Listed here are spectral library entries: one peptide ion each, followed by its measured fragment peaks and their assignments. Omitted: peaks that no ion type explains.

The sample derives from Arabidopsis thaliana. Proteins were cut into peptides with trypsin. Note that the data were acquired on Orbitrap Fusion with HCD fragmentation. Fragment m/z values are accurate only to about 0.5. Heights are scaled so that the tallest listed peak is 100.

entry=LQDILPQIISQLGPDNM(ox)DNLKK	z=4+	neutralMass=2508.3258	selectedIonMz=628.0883
# Peak m/z | Abundance | assignment
242.18 | 52 | b2
329.16 | 40 | a3
357.28 | 65 | b3
452.23 | 32 | b4-H2O
470.29 | 77 | b4
574.50 | 84 | y10++
583.24 | 76 | b5
630.99 | 100 | y11++
686.34 | 30 | y12-NH3++ or y12-H2O++
738.30 | 86 | y13++
794.71 | 33 | y14++
808.47 | 73 | b7
851.89 | 37 | y15++
921.58 | 35 | b8
1090.54 | 35 | y9
1147.48 | 52 | y10
1148.49 | 39 | y10 13C
1260.61 | 58 | y11
Estimated confidence: 0.99